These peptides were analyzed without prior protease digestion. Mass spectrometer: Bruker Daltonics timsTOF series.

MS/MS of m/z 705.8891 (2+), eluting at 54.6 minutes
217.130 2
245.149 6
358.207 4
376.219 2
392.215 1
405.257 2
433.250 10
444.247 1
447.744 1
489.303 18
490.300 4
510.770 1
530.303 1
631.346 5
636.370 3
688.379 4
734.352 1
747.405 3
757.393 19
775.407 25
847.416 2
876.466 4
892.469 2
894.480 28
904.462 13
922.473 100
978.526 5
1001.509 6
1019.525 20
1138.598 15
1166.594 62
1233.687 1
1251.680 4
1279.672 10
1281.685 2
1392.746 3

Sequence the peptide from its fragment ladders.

For precursor m/z 705.8891 and charge 2+: neutral mass 1409.764 Da.

y-ion ladder, read starting at the C-terminus, from H2O plus a proton (19.018):
y(n) 489.303: +470.285 = a gap of unknown composition
y(n) 636.370: +147.067 = F
y(n) 978.526: +342.156 = a gap of unknown composition
Step from the last y ion to MH+: 432.24 = a gap of unknown composition

Start at 1.007 (a proton) and follow the b series from the N-terminus:
b(n) 433.250: +432.243 = a gap of unknown composition
b(n) 530.303: +97.053 = P
b(n) 631.346: +101.043 = T
b(n) 688.379: +57.033 = G
b(n) 775.407: +87.028 = S
b(n) 922.473: +147.066 = F
b(n) 1019.525: +97.052 = P
b(n) 1166.594: +147.069 = F
b(n) 1279.672: +113.078 = L/I
How far from the last b ion to MH+ minus water? 113.09 = L/I

What the steps support is <432.243>PTGSFPFLL; they leave the rest open. Each L may be isoleucine.

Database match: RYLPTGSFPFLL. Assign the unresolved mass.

432.243: RYL, 432.249 by calculation
Whole peptide: calculated 1409.771 Da, measured 1409.764.

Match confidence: 99%
Labelled peaks:
358.207,internal PFL
405.257,a3
433.250,b3
489.303,y4
490.300,y4 iso1
530.303,b4
631.346,b5
636.370,y5
688.379,b6
747.405,a7
757.393,b7-H2O
775.407,b7
894.480,a8
904.462,b8-H2O
922.473,b8
978.526,y9
1001.509,b9-H2O
1019.525,b9
1138.598,a10
1166.594,b10
1251.680,a11
1279.672,b11